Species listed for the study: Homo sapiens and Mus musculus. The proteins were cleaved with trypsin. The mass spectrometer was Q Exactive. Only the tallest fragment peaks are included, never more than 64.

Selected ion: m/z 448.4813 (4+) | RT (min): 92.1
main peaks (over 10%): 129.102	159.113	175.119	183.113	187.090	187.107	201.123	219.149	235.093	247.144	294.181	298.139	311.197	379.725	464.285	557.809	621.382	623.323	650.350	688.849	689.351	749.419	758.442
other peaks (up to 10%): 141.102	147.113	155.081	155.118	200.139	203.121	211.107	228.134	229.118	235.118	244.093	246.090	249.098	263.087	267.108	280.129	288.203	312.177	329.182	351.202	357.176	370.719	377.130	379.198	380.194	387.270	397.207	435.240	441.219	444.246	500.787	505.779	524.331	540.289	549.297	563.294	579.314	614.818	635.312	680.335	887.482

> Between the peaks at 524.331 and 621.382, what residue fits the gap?
The distance between the peaks is 97.051, which fits the residue mass of proline (P), 97.053.

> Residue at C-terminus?
That is arginine (R).

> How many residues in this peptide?
Residue count: 15.

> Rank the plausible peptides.
EVSVMMNLEHPHVLR
Posterior probability: 99%

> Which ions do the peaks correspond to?
y1 at 175.119 | a2 at 201.123 | b2-H2O at 211.107 | b2 at 229.118 | y2 at 288.203 | b3-H2O at 298.139 | y5 2+ at 311.197 | NLE internal at 357.176 | MMN internal at 377.130 | y6 2+ at 379.725 | LEH internal at 380.194 | y3 at 387.270 | b4-H2O at 397.207 | y7-H2O 2+ at 435.240 | y7 2+ at 444.246 | y8 2+ at 500.787 | y4 at 524.331 | y9-NH3 2+ at 549.297 | y9 2+ at 557.809 | y10-NH3 2+ at 614.818 | y5 at 621.382 | y10 2+ at 623.323 | y11-NH3 2+ at 680.335 | y11 2+ at 688.849 | y11 2+ isotope at 689.351 | y6 at 758.442 | y7 at 887.482

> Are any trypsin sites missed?
None present.

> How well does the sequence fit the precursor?
Theoretical m/z = 448.4815, thus error = -0.4 ppm.